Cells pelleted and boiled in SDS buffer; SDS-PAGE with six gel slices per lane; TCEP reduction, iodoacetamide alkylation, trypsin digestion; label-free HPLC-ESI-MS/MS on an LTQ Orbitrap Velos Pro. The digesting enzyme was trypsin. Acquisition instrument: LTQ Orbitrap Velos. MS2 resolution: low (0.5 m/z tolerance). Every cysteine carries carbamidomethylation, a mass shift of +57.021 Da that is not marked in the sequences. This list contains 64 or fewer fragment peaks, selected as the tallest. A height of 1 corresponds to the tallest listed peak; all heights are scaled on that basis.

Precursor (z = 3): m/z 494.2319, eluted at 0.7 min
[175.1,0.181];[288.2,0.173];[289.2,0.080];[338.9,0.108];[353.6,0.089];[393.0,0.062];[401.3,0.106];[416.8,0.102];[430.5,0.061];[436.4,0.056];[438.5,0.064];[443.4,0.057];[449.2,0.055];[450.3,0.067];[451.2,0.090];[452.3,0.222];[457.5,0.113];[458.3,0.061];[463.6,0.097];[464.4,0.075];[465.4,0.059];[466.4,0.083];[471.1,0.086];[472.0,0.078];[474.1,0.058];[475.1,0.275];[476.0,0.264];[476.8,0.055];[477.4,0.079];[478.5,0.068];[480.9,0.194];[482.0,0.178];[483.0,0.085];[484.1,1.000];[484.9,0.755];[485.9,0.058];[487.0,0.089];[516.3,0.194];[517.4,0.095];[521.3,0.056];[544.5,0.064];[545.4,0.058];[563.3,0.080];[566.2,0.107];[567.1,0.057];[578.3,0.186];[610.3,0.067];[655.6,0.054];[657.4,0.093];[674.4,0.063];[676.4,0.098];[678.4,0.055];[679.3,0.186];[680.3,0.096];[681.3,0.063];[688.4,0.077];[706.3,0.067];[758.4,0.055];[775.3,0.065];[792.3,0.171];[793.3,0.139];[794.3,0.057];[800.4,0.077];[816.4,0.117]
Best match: ENM(ox)TIGIGAGQMSR, probability 0.99
Mass error: -4.8 ppm; Matched intensity: 19%; Backbone bonds with an ion: 6 of 13; Observed mass: 1479.674 Da; Residues whose order the peaks leave open: N2-I7, Q11-S13
What each peak is: 175.1: y1 | 353.6: y7²⁺ | 416.8: b8²⁺ | 452.3: b9²⁺ | 475.1: b4-NH3 | 480.9: b10²⁺ | 521.3: y4 | 578.3: y5 | 676.4: y13²⁺ | 706.3: y7 | 775.3: b7